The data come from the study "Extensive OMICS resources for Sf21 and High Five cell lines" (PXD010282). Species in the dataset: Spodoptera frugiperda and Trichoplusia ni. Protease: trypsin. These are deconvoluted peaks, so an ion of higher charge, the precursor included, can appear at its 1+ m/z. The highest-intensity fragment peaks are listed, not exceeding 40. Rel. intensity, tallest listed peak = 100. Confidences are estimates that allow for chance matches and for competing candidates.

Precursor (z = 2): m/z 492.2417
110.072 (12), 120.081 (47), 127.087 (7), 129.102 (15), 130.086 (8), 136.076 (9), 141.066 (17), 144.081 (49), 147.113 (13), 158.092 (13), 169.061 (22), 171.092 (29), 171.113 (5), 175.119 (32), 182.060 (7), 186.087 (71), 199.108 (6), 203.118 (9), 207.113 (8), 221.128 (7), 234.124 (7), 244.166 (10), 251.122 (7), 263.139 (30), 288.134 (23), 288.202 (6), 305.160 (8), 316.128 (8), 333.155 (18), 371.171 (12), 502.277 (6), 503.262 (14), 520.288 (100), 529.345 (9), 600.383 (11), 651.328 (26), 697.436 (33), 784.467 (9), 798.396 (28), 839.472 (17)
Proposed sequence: ANFMPTFR (very high)
Monoisotopic mass: 982.4695 Da; Matched intensity: 53%; Cleavages seen: 4 of 7; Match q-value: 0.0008; Observed mass: 982.469 Da
Explained peaks:
120.081 → immonium F
158.092 → a2
169.061 → b2-NH3
171.113 → int. PT-CO
175.119 → y1
186.087 → b2
199.108 → int. PT
305.160 → a3
316.128 → b3-NH3
333.155 → b3
502.277 → y4-H2O
503.262 → y4-NH3
520.288 → y4
651.328 → y5
798.396 → y6